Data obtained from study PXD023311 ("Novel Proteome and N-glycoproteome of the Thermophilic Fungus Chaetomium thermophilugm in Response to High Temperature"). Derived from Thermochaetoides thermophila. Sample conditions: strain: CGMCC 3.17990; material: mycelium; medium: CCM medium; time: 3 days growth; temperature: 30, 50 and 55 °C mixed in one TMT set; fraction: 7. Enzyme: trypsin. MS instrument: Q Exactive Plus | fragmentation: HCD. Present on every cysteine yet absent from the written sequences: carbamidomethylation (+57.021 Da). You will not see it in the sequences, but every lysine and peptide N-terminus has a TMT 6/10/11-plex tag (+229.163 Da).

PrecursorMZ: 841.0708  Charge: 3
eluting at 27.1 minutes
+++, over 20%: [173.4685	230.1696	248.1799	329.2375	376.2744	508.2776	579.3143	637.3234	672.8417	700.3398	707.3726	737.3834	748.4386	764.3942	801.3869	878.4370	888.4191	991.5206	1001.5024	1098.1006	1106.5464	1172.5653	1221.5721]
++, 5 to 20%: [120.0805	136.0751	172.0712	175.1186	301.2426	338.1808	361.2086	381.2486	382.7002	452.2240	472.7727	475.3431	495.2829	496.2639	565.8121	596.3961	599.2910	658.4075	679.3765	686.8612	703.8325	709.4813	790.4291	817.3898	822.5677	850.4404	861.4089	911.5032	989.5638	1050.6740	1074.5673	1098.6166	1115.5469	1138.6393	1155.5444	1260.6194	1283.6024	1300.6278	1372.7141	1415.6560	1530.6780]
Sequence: MFAQGNIDDQGNLSTTFNYR
Est. probability: 0.99
Other candidates: none
Bond coverage: 19 of 19 | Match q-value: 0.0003 | Protein match: Translocase of outer membrane 40 kDa subunit (CTHT_0028620, G0S7S2) | Organism: Chaetomium thermophilum | Order not fixed by the main ion series: none
Assignments:
imm F 120.0805
imm Y 136.0751
int. GN 172.0712
y1 175.1186
tag ion 230.1696
y2 338.1808
b1 361.2086
y3 452.2240
b2 508.2776
b3 579.3143
y4 599.2910
a4 679.3765
y5 700.3398
b4 707.3726
b5 764.3942
y6 801.3869
a6 850.4404
b6-NH3 861.4089
b6 878.4370
y7 888.4191
b7 991.5206
y8 1001.5024
b8 1106.5464
y9 1115.5469
y10-NH3 1155.5444
y10 1172.5653
b9 1221.5721
y11-NH3 1283.6024
y11 1300.6278
y12 1415.6560
y13 1530.6780